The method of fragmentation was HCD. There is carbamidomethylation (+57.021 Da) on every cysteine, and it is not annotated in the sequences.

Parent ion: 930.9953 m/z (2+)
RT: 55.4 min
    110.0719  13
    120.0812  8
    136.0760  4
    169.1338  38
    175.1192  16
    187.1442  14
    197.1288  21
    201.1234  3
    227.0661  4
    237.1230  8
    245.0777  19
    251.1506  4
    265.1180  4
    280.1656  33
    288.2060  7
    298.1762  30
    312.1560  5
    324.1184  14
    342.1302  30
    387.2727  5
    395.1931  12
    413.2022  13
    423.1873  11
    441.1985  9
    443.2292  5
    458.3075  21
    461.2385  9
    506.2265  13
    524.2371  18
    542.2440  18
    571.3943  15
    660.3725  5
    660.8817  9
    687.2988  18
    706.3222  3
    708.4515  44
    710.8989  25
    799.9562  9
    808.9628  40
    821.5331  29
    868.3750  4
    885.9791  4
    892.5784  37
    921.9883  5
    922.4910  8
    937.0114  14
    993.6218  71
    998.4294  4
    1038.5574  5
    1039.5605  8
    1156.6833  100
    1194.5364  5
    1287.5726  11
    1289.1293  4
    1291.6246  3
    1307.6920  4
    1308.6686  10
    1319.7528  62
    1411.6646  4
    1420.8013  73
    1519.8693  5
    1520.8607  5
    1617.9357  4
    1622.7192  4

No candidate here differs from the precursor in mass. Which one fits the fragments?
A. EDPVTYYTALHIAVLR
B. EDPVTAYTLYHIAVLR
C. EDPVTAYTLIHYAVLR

It's A: EDPVTYYTALHIAVLR. b and y ions matched: 21 for A, 16 for B and 14 for C.

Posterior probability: 0.99
Annotation:
175.1192,y1
288.2060,y2
387.2727,y3
458.3075,y4
571.3943,y5
708.4515,y6
821.5331,y7
892.5784,y8
993.6218,y9
1156.6833,y10
1319.7528,y11
660.3725,y11^2
1420.8013,y12
710.8989,y12^2
1519.8693,y13
808.9628,y14^2
245.0777,b2
342.1302,b3
441.1985,b4
542.2440,b5
868.3750,b7
799.9562,y14-18^2
227.0661,b2-18
324.1184,b3-18
423.1873,b4-18
524.2371,b5-18
687.2988,b6-18
413.2022,a4
921.9883,p-18^2
922.4910,p-17^2
169.1338,internal PV-28
197.1288,internal PV
201.1234,internal VT
237.1230,internal TY-28
251.1506,internal LH
265.1180,internal TY
280.1656,internal PVT-18
298.1762,internal PVT
312.1560,internal DPV
461.2385,internal PVTY
110.0719,imm. H
136.0760,imm. Y
1520.8607,y13 13C